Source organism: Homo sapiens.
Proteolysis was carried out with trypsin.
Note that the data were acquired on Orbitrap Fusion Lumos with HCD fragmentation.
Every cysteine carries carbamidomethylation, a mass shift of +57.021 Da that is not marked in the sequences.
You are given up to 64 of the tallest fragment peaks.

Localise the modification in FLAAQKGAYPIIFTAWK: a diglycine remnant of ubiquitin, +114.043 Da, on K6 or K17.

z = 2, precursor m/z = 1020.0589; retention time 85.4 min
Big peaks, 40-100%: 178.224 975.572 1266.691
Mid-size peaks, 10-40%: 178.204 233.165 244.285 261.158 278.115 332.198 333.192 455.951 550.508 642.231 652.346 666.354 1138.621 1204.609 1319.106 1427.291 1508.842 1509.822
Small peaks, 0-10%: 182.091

y8 at 975.572, y9 at 1138.621 and y11 at 1266.691 can be explained by K6 but not by K17. The modification lies on K6, hence FLAAQK(+114.04)GAYPIIFTAWK.

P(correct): 99%
Fragment assignments: 1266.691 -> y11, 975.572 -> y8, 1138.621 -> y9, 1508.842 -> y12, 261.158 -> b2, 652.346 -> y5, 333.192 -> y2, 332.198 -> b3, 233.165 -> a2